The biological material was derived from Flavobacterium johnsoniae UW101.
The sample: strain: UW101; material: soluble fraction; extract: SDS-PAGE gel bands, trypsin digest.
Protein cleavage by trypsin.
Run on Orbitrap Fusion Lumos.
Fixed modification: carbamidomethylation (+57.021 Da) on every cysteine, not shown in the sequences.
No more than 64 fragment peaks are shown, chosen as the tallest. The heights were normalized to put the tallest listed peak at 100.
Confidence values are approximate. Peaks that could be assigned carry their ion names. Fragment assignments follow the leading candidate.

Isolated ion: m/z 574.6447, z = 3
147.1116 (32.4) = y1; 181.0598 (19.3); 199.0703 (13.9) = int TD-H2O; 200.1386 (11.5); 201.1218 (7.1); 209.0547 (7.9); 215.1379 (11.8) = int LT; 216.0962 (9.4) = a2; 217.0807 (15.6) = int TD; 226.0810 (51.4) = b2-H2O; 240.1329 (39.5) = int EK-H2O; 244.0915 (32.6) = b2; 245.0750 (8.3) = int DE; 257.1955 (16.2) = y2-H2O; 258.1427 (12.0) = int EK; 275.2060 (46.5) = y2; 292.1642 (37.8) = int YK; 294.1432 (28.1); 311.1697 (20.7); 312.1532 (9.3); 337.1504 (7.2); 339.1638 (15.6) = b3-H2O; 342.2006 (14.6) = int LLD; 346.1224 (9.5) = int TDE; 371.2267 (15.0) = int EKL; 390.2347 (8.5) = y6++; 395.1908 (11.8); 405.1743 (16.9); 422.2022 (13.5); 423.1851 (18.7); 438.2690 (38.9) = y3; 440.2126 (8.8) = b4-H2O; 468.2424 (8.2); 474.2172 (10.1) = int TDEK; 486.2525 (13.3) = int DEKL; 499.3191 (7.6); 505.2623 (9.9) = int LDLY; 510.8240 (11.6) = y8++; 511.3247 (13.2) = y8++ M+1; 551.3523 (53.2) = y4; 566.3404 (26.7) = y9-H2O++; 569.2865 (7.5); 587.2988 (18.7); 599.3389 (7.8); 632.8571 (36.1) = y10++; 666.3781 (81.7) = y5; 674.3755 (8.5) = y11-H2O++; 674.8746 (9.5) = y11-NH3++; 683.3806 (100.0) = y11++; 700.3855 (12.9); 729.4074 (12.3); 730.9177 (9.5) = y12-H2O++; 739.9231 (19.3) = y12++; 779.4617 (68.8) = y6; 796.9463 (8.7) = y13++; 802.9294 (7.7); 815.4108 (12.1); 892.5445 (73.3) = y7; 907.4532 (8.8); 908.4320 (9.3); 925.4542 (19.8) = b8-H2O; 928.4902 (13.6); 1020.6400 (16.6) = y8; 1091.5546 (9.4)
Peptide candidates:
1. ENLTDEKLLDLYKK: 0.99
Modifications: none | Chemical formula: C77H128N18O26 | Precursor mass error: -7.2 ppm | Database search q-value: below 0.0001 | From protein: Dehydrogenase, E1 component (Fjoh_2840, A5FG15) | Residues: 6-19 | Taxon: Flavobacterium johnsoniae | Neutral mass: 1720.912 Da | Order not fixed by the main ion series: D5-E6